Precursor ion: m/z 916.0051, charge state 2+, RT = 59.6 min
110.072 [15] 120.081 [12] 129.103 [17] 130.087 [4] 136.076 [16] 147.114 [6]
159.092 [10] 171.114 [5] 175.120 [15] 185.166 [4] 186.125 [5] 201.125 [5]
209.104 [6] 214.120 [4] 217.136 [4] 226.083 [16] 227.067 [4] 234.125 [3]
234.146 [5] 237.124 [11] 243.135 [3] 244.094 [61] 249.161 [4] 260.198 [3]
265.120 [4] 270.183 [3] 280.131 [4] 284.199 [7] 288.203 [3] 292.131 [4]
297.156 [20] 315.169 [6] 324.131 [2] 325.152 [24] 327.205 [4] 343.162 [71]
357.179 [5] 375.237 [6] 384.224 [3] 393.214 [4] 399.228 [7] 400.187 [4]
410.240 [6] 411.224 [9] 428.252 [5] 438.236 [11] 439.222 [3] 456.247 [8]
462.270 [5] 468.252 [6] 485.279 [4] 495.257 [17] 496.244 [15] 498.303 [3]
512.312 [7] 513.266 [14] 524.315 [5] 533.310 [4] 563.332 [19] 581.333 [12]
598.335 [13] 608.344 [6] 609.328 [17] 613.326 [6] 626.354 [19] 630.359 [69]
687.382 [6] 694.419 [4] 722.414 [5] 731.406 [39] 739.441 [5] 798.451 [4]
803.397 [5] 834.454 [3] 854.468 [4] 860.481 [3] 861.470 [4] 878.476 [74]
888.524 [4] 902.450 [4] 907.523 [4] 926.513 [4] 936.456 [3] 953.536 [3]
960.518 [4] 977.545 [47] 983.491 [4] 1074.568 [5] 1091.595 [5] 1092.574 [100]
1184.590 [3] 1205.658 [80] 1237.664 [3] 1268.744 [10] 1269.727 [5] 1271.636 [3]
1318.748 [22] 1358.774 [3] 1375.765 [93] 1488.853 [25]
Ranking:
  ENVIGLLDVFTPASSLR (0.99)
PTMs: none
Formula: C82H135N21O26
Precursor error: +3.8 ppm
Matched intensity: 75%
Backbone bonds with an ion: 15 of 16
From protein: Mitogen-activated protein kinase 13 (MAPK13, O15264)
Protein positions: 82-98
Species: Homo sapiens
Stretches of unproven order: E1-N2
Interpreted peaks: {"175.120": "y1", "288.203": "y2", "375.237": "y3", "462.270": "y4", "533.310": "y5", "630.359": "y6", "731.406": "y7", "878.476": "y8", "977.545": "y9", "1092.574": "y10", "1205.658": "y11", "1318.748": "y12", "1375.765": "y13", "1488.853": "y14", "244.094": "b2", "343.162": "b3", "456.247": "b4", "513.266": "b5", "626.354": "b6", "739.441": "b7", "854.468": "b8", "953.536": "b9", "960.518": "y9-NH3", "1074.568": "y10-H2O", "226.083": "b2-H2O", "227.067": "b2-NH3", "325.152": "b3-H2O", "438.236": "b4-H2O", "439.222": "b4-NH3", "495.257": "b5-H2O", "496.244": "b5-NH3", "608.344": "b6-H2O", "609.328": "b6-NH3", "722.414": "b7-NH3", "315.169": "a3", "428.252": "a4", "171.114": "internal IG", "186.125": "internal NV-CO", "201.125": "internal SL", "214.120": "internal NV", "270.183": "internal VIG", "284.199": "internal IGL", "327.205": "internal NVI", "357.179": "internal TPAS", "384.224": "internal NVIG", "399.228": "internal GLLD", "120.081": "F immonium"}

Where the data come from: The sample under study is from Homo sapiens. Fragmented by HCD.